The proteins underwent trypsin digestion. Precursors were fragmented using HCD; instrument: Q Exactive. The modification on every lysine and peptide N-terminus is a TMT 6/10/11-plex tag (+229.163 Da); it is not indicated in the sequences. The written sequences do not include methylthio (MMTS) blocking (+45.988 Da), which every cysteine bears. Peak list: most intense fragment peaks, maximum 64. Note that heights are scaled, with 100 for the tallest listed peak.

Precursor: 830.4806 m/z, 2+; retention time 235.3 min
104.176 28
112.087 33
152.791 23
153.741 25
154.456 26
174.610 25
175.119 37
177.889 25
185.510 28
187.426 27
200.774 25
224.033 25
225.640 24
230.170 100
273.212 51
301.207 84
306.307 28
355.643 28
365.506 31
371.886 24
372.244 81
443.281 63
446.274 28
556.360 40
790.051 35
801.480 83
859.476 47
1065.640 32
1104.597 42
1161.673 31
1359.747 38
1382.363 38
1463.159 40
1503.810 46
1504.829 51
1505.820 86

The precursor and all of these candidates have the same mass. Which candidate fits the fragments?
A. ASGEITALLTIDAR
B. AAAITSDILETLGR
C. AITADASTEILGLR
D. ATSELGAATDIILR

Option B: AAAITSDILETLGR. Matching b and y ions: 5 for A, 10 for B, 5 for C and 5 for D.

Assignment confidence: very strong, 99%
Peak labels: 112.087 imm R-NH3, 175.119 y1, 230.170 cleaved tag, 273.212 a1, 301.207 b1, 372.244 b2, 443.281 b3, 446.274 y4, 556.360 b4, 801.480 y7, 859.476 b7, 1104.597 y10, 1359.747 y13